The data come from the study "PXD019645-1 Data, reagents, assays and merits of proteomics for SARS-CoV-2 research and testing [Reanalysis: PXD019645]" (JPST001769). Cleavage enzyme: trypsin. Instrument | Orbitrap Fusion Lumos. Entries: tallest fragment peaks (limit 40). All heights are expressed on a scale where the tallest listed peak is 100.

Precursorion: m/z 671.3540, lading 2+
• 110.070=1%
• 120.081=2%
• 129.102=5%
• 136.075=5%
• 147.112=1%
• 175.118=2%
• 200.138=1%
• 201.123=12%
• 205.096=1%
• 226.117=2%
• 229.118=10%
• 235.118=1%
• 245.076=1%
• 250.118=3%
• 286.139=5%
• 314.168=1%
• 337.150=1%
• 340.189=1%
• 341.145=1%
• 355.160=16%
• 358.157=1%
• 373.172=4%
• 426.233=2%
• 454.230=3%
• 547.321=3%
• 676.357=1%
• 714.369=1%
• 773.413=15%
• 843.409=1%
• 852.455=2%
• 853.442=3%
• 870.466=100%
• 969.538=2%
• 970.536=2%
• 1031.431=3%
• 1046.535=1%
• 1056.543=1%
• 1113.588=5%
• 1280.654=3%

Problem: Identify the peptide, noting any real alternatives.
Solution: DLGSVPPELTASR
Confidence: very high

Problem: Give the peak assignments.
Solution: 175.118 [y1], 201.123 [a2], 229.118 [b2], 286.139 [b3], 355.160 [b4-H2O], 373.172 [b4], 454.230 [b5-H2O], 547.321 [y5], 676.357 [y6], 773.413 [y7], 852.455 [y8-H2O], 853.442 [y8-NH3], 870.466 [y8], 969.538 [y9], 970.536 [y9 isotope], 1113.588 [y11]

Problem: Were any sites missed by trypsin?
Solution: No.

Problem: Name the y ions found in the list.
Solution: y1, y5, y6, y7, y8, y9 and y11.